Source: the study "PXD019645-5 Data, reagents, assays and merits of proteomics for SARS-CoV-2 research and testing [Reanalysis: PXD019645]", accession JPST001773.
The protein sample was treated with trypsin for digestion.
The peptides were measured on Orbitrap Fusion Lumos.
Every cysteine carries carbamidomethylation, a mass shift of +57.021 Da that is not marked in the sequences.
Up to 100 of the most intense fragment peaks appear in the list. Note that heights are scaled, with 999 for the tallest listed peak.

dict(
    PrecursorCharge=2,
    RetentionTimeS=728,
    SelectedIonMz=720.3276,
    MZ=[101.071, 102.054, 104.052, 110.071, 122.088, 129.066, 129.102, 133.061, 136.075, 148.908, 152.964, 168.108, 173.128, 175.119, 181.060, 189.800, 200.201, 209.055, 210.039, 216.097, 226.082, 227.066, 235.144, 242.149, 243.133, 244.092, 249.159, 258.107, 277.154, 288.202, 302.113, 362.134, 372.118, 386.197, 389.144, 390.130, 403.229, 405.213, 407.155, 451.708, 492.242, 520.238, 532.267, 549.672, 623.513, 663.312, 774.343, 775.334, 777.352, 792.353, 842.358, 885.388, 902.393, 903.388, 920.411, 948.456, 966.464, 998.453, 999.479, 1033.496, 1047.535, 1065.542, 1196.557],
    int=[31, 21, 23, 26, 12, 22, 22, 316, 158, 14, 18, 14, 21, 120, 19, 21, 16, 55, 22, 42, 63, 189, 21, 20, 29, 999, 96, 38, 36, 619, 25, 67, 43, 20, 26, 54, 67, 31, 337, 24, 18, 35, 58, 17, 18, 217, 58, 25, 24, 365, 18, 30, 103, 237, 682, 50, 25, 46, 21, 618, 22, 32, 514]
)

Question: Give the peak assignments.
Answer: 175.119 (y1 +R), 288.202 (y2 +L), 403.229 (y3 +D), 532.267 (y4 +E), 663.312 (y5 +M), 792.353 (y6 +E), 920.411 (y7 +Q), 1033.496 (y8 +L), 1196.557 (y9 +Y), 244.092 (b2 +DQ), 407.155 (b3 +Y), 520.238 (b4 +L), 774.343 (y6-H2O), 775.334 (y6-NH3), 903.388 (y7-NH3), 451.708 (y7-H2O(2+)), 226.082 (b2-H2O), 227.066 (b2-NH3), 389.144 (b3-H2O), 390.130 (b3-NH3), 216.097 (a2), 492.242 (a4), 242.149 (int LQ), 249.159 (int YL-CO), 258.107 (int QE), 277.154 (int YL), 405.213 (int QYL), 101.071 (immonium Q), 102.054 (immonium E), 104.052 (immonium M), 136.075 (immonium Y)

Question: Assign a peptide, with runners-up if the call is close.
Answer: {"DQYLQEMEDLR": "almost certain"}

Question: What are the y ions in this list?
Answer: y1, y2, y3, y4, y5, y6, y7, y8 and y9.

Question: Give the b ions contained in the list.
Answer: b2, b3 and b4.

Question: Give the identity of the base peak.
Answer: At m/z 244.092: b2, corresponding to the first 2 residues (DQ), charge 1+.